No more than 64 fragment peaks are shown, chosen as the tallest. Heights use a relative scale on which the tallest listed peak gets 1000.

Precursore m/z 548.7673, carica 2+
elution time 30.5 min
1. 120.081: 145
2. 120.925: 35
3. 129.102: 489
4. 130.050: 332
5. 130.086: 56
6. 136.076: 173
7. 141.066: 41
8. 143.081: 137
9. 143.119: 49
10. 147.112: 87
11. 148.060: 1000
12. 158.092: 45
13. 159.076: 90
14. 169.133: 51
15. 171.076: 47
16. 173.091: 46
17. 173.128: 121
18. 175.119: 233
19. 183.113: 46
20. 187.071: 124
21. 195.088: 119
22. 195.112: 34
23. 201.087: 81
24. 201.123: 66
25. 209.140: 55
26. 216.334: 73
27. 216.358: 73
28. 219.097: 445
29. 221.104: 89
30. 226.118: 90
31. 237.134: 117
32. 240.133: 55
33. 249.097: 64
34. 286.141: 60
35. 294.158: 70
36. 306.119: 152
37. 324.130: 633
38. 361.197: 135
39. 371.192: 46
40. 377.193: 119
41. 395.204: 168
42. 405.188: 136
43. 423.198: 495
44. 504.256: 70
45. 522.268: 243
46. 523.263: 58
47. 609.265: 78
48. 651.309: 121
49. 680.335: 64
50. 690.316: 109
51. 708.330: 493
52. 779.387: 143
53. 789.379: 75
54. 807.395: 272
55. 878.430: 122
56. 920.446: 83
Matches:
* EGHVVEGVAAE (99%)
PTMs: none
Molecular formula: C46H73N13O18
Theoretical neutral mass: 1095.5197 Da
Intensity explained: 67%
Precursor neutral mass: 1095.520 Da
Specificity: one end was not made by the enzyme
Marked peaks:
1. 120.081: 145 "n/a"
2. 120.925: 35 "n/a"
3. 129.102: 489 "n/a"
4. 130.050: 332 "y1-H2O"
5. 130.086: 56 "n/a"
6. 136.076: 173 "n/a"
7. 141.066: 41 "n/a"
8. 143.081: 137 "internal AA"
9. 143.119: 49 "n/a"
10. 147.112: 87 "n/a"
11. 148.060: 1000 "y1"
12. 158.092: 45 "n/a"
13. 159.076: 90 "a2"
14. 169.133: 51 "n/a"
15. 171.076: 47 "n/a"
16. 173.091: 46 "n/a"
17. 173.128: 121 "n/a"
18. 175.119: 233 "n/a"
19. 183.113: 46 "n/a"
20. 187.071: 124 "b2"
21. 195.088: 119 "internal GH"
22. 195.112: 34 "n/a"
23. 201.087: 81 "y2-H2O"
24. 201.123: 66 "n/a"
25. 209.140: 55 "internal HV-CO"
26. 216.334: 73 "n/a"
27. 216.358: 73 "n/a"
28. 219.097: 445 "y2"
29. 221.104: 89 "n/a"
30. 226.118: 90 "n/a"
31. 237.134: 117 "internal HV"
32. 240.133: 55 "n/a"
33. 249.097: 64 "n/a"
34. 286.141: 60 "internal VEG"
35. 294.158: 70 "internal GHV"
36. 306.119: 152 "b3-H2O"
37. 324.130: 633 "b3"
38. 361.197: 135 "n/a"
39. 371.192: 46 "y4-H2O"
40. 377.193: 119 "n/a"
41. 395.204: 168 "a4"
42. 405.188: 136 "b4-H2O"
43. 423.198: 495 "b4"
44. 504.256: 70 "b5-H2O"
45. 522.268: 243 "b5"
46. 523.263: 58 "n/a"
47. 609.265: 78 "n/a"
48. 651.309: 121 "b6"
49. 680.335: 64 "a7"
50. 690.316: 109 "b7-H2O"
51. 708.330: 493 "b7"
52. 779.387: 143 "n/a"
53. 789.379: 75 "n/a"
54. 807.395: 272 "b8"
55. 878.430: 122 "b9"
56. 920.446: 83 "n/a"

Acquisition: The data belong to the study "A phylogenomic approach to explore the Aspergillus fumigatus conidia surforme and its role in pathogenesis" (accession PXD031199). Conditions of this sample: material: conidial surface peptides (trypsin shaving); medium: potato dextrose agar. Protein digestion was performed with trypsin. Acquired on Q Exactive HF.